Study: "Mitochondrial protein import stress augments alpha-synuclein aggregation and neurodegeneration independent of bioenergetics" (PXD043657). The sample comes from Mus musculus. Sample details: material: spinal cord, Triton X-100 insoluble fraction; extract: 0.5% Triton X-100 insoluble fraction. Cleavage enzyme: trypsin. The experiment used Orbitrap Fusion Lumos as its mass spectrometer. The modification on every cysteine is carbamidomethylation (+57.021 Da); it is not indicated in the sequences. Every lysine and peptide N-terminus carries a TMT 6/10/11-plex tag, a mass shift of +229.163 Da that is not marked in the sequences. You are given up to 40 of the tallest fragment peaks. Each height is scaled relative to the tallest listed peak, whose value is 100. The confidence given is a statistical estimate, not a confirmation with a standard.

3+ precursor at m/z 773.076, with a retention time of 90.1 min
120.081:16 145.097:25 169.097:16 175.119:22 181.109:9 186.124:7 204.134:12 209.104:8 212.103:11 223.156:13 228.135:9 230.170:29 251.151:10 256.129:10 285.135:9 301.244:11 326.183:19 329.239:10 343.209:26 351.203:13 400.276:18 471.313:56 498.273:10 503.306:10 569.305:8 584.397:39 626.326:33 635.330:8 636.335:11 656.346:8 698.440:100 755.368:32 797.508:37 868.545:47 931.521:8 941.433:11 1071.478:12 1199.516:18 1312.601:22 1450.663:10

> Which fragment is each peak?
175.119 y(1) +R | 343.209 y(3) +PA | 569.305 y(5) +PE | 626.326 y(6) +G | 755.368 y(7) +E | 941.433 y(9) +AD | 1199.516 y(11) +EE | 1312.601 y(12) +L | 329.239 b(1) +V | 400.276 b(2) +A | 471.313 b(3) +A | 584.397 b(4) +I | 698.440 b(5) +N | 797.508 b(6) +V | 868.545 b(7) +A | 503.306 b(8)^2 +H | 326.183 y(3)-17 | 301.244 a(1) | 169.097 internal PA | 181.109 internal AH-28 | 209.104 internal AH | 223.156 internal HL-28 | 228.135 internal IN | 251.151 internal HL | 230.170 intact tag

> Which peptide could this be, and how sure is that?
VAAINVAHLEEADEGPEPAR
Certainty: 0.99

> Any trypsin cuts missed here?
None present.

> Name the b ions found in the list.
b1, b2, b3, b4, b5, b6, b7 and b8.